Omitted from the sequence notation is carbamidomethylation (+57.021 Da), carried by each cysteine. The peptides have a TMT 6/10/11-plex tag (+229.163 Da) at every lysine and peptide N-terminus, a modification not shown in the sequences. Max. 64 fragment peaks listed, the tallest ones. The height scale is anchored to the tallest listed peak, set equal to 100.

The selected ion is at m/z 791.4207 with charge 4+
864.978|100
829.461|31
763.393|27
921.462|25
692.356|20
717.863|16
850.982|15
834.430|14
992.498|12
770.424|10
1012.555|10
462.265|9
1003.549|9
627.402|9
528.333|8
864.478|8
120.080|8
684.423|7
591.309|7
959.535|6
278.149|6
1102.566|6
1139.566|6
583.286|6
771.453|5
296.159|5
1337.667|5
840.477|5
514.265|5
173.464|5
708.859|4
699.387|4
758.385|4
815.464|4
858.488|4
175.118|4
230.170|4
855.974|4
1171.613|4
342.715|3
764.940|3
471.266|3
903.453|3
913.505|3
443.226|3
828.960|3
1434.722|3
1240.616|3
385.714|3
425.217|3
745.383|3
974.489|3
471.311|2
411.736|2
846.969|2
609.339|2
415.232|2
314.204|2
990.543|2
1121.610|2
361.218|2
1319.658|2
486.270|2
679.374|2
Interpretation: GLAGVGSSTPDKEAPPTFASAATETSVR (confident, 99%)
Mods: only the fixed ones
Chemical formula: C131[13C]8H226N34[15N]2O47
Precursor error: -2.3 ppm
Matched intensity: 84%
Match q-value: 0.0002
Protein: Amino acid permease/ SLC12A domain-containing protein (CTHT_0001790, G0RZ58)
Neutral mass: 3161.654 Da
Matched peaks: 120.08 = Imm-F, 175.12 = y1, 230.17 = tag ion, 296.16 = y5²⁺, 361.22 = y3, 443.23 = int PPTF, 462.27 = y4, 471.31 = b3, 514.27 = int PPTFA, 528.33 = b4, 591.31 = y5, 627.40 = b5, 684.42 = b6, 692.36 = y6, 699.39 = int PDKE, 708.86 = y14-H2O²⁺, 717.86 = y14²⁺, 745.38 = y7-H2O, 763.39 = y7, 764.94 = b12²⁺, 770.42 = int PDKEA, 771.45 = b7, 829.46 = b13²⁺, 834.43 = y8, 840.48 = b8-H2O, 855.97 = b14-H2O²⁺, 858.49 = b8, 864.98 = b14²⁺, 903.45 = y9-H2O, 913.51 = b15²⁺, 921.46 = y9, 959.54 = b9, 974.49 = y10-H2O, 992.50 = y10, 1003.55 = b17-H2O²⁺, 1012.56 = b17²⁺, 1102.57 = y19²⁺, 1121.61 = b19²⁺, 1139.57 = y11, 1171.61 = b11, 1240.62 = y12, 1319.66 = y13-H2O, 1337.67 = y13, 1434.72 = y14

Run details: The sample under study is from Thermochaetoides thermophila. The sample: strain: CGMCC 3.17990; material: mycelium; medium: CCM medium; time: 3 days growth; temperature: 30, 50 and 55 °C mixed in one TMT set; fraction: 3. Enzyme used for proteolysis: trypsin. Instrument: Q Exactive Plus (fragmentation by HCD).